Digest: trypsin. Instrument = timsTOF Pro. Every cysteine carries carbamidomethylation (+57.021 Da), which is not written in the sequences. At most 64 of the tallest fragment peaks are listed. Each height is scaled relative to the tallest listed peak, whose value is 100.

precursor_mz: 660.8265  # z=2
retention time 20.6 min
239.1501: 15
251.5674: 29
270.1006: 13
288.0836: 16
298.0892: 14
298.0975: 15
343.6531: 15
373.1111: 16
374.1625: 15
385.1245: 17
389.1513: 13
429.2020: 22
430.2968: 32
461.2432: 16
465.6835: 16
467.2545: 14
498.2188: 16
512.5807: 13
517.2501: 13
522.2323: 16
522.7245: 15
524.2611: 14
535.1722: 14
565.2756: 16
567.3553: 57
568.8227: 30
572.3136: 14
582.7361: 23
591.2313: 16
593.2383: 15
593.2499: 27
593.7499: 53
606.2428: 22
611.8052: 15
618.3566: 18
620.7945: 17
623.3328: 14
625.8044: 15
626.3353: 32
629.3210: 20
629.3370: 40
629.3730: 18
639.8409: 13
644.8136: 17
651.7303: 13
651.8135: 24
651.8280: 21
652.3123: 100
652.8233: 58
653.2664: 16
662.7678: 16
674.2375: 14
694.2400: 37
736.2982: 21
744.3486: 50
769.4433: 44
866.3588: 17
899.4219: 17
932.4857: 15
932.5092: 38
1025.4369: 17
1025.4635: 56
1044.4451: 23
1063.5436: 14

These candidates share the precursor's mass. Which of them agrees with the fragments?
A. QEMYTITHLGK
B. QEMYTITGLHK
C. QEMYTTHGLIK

Answer: C

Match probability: 0.99
Assignments:
| m/z | ion |
|---|---|
| 389.1513 | b3 |
| 430.2968 | y4 |
| 465.6835 | b8-H2O^2 |
| 522.2323 | b9-H2O^2 |
| 522.7245 | b9-NH3^2 |
| 535.1722 | b4-NH3 |
| 567.3553 | y5 |
| 651.8280 | p-H2O^2 |
| 652.3123 | p-NH3^2 |
| 653.2664 | b5 |
| 736.2982 | b6-H2O |
| 769.4433 | y7 |
| 932.5092 | y8 |
| 1044.4451 | b9-NH3 |
| 1063.5436 | y9 |